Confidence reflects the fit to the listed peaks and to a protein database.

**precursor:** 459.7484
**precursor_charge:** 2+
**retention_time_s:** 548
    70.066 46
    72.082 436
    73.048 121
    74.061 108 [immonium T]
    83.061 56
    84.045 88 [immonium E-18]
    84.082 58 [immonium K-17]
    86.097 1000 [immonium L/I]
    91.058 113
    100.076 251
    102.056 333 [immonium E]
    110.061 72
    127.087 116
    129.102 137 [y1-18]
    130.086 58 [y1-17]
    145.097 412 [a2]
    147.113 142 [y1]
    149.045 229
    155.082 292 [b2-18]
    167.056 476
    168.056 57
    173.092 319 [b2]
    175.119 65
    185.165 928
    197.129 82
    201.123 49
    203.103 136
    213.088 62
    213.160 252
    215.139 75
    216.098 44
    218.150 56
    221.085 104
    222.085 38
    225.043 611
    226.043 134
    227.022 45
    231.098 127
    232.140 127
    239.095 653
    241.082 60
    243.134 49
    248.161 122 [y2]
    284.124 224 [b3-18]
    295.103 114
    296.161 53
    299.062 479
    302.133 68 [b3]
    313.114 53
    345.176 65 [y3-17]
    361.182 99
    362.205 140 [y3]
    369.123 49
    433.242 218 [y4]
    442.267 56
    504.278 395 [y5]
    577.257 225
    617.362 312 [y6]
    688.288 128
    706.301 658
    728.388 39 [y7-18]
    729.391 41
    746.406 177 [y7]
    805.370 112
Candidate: ATELAANTK
Reliability: 99%
Modifications: none
Molecular formula: C38H67N11O15
Precursor mass error: +0.5 ppm
Matched intensity: 38%
Bond coverage: 7 of 8
Measured neutral mass: 917.482 Da
Stretches of unproven order: A1-T2

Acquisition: Digestion enzyme: trypsin. MS/MS fragmentation: HCD.